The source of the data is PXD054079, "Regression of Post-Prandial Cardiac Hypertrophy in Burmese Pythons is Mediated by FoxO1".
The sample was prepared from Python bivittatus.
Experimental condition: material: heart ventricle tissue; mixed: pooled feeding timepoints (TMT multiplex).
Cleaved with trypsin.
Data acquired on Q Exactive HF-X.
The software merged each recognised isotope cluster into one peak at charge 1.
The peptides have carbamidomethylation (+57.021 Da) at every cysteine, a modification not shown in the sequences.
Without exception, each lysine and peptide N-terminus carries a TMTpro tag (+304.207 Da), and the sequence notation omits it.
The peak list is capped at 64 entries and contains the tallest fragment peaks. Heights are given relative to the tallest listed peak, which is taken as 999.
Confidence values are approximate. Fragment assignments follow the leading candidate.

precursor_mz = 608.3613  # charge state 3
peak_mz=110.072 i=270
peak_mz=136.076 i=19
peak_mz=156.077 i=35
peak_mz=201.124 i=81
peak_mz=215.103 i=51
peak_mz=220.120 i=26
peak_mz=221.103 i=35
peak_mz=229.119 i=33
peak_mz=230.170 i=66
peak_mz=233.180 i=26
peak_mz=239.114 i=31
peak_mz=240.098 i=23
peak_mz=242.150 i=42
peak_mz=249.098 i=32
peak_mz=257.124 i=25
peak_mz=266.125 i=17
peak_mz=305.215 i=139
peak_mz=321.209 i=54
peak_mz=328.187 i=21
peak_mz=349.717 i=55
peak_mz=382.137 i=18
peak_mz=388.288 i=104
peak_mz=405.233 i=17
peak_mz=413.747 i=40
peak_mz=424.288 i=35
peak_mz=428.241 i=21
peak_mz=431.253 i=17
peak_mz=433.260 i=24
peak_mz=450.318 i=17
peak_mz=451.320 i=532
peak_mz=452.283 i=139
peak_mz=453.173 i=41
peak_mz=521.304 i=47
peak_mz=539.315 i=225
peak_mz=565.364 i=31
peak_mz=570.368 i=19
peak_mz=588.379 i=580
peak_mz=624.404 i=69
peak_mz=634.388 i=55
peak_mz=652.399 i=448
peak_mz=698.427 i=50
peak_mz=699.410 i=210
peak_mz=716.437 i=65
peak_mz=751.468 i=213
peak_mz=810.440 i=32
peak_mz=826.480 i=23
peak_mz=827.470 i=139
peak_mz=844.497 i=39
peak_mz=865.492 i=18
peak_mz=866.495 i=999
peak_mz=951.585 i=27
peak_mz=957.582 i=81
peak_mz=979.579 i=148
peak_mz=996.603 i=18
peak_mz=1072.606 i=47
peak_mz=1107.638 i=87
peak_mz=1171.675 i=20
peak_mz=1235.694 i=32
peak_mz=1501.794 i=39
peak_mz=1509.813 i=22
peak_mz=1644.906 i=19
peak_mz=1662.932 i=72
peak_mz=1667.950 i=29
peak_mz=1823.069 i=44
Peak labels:
  451.320 y1 +K
  588.379 y2 +H
  716.437 y3 +Q
  844.497 y4 +Q
  957.582 y5 +I
  1072.606 y6 +D
  1171.675 y7 +V
  452.283 b1 +F
  539.315 b2 +S
  652.399 b3 +L
  751.468 b4 +V
  866.495 b5 +D
  979.579 b6 +I
  1107.638 b7 +Q
  1235.694 b8 +Q
  570.368 y2-H2O
  698.427 y3-H2O
  699.410 y3-NH3
  826.480 y4-H2O
  827.470 y4-NH3
  521.304 b2-H2O
  634.388 b3-H2O
  424.288 a1
  624.404 a3
  951.585 a6
  1823.069 parent
  201.124 int(SL)
  215.103 int(VD)
  229.119 int(DI)
  242.150 int(IQ)
  257.124 int(QQ)
  266.125 int(QH)
  328.187 int(LVD)
  110.072 Imm-H
  305.215 cleaved tag
Assignment: FSLVDIQQHK
Est. probability: 99%
Modifications: only the fixed ones
Chemical formula: C71[13C]14H137N17[15N]4O22
Monoisotopic mass: 1822.0598 Da
Precursor error: +1.2 ppm
Share of listed intensity explained: 84%
Backbone bonds with an ion: 9 of 9
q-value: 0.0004
Source protein: SPRY domain-containing protein 4 (SPRYD4, A0A9F2KWT1)
Order not shown by the fragments: none